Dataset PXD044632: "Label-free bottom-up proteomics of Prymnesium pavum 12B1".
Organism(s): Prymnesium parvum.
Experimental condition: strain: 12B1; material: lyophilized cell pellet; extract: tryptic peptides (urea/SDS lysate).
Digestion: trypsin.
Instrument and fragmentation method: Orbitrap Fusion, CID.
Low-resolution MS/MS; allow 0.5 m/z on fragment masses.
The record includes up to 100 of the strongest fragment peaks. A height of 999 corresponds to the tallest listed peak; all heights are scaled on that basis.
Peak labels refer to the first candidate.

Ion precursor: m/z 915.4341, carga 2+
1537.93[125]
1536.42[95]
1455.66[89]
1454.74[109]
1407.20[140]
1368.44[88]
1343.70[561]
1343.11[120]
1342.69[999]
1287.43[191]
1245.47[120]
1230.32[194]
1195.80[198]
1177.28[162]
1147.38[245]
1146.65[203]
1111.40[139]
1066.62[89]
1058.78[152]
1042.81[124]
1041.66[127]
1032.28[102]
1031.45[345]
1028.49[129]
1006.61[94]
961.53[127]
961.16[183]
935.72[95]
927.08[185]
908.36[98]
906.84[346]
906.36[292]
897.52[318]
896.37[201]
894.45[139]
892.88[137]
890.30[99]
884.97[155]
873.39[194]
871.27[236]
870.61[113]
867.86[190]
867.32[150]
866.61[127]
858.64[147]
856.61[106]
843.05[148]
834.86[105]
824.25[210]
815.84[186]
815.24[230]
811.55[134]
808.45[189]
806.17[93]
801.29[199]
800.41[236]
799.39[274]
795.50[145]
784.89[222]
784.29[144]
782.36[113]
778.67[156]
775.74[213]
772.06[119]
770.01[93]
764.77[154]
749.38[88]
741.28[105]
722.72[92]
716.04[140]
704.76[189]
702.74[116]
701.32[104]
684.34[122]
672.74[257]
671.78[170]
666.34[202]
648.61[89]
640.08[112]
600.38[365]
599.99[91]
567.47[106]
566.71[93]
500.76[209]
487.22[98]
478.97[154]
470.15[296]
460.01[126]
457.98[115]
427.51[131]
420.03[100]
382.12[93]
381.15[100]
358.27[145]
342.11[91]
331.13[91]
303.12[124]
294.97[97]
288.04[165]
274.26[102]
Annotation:
mz,ion
274.26,y2+
331.13,a4+
470.15,b5-H2O+
600.38,y6+
666.34,b7-H2O+
684.34,b7+
799.39,b8+
906.84,parent-H2O++
1031.45,y10+
1032.28,y10+ M+1
1146.65,y11+
1245.47,y12+
1287.43,b13+
1342.69,y13+
Best hit: EATGEPVDAC[Carbamidomethyl]EAGGLVVR
Estimated confidence: secure
Chemical formula: C75H124N22O29S
Monoisotopic mass: 1828.8625 Da
Precursor mass error: -4.9 ppm
Share of listed intensity explained: 23%
Bond coverage: 7 of 17
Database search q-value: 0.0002
Precursor neutral mass: 1828.854 Da